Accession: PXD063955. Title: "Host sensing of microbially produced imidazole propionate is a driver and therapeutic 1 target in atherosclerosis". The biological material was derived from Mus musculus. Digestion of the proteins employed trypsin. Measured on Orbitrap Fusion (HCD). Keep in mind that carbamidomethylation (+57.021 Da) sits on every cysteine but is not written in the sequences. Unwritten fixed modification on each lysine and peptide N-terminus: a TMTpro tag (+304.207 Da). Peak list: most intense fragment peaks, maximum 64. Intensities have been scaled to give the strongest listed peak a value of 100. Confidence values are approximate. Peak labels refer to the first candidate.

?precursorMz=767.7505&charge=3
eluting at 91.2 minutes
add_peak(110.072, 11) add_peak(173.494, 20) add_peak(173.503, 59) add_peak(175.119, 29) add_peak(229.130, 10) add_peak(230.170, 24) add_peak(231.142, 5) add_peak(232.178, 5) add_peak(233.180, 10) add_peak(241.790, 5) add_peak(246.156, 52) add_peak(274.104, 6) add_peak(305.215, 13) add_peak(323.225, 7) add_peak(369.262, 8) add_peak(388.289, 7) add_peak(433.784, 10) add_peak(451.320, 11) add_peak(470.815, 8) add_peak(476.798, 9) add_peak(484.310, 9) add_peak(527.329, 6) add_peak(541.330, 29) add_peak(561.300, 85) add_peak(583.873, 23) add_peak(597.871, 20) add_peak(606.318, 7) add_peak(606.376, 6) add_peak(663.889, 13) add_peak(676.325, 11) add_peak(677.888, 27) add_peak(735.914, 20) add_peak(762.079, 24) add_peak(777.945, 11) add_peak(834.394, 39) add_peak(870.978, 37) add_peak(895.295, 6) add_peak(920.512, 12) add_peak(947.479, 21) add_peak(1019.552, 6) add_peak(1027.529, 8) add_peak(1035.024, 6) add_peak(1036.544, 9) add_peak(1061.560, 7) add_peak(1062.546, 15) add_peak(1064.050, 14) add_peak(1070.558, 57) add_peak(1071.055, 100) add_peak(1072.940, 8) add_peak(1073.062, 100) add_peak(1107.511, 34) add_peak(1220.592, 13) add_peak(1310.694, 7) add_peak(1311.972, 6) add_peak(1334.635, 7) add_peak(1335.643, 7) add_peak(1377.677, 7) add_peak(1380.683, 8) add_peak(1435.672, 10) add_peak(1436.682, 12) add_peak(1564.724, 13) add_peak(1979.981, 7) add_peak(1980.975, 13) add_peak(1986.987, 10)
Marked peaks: y1 175.119, y2 246.156, y5 561.300, y6 676.325, y8 834.394, y9 947.479, y10 1107.511, y11 1220.592, y12 1334.635, y13 1435.672, y14 1564.724, b1 2+ 369.262, b2 2+ 433.784, b3 2+ 484.310, b4 2+ 541.330, b5 2+ 597.871, b6 2+ 677.888, b8 2+ 777.945, b10 2+ 870.978, b11 2+ 920.512, y2-NH3 229.130, b13-H2O 2+ 1019.552, precursor-NH3 3+ 762.079, SAD internal 274.104, intact tag 305.215, y12 iso1 1335.643, y13 iso1 1436.682
Best hit: KETNLCLSADVSEAR
Match confidence: 99%
Competing matches: none in contention
Mods: only the fixed ones | Theoretical neutral mass: 2300.2291 Da | Mass error: +0.2 ppm | Intensity explained: 46% | Organism: Mus musculus | Observed mass: 2300.230 Da | Residues whose order the peaks leave open: S12-E13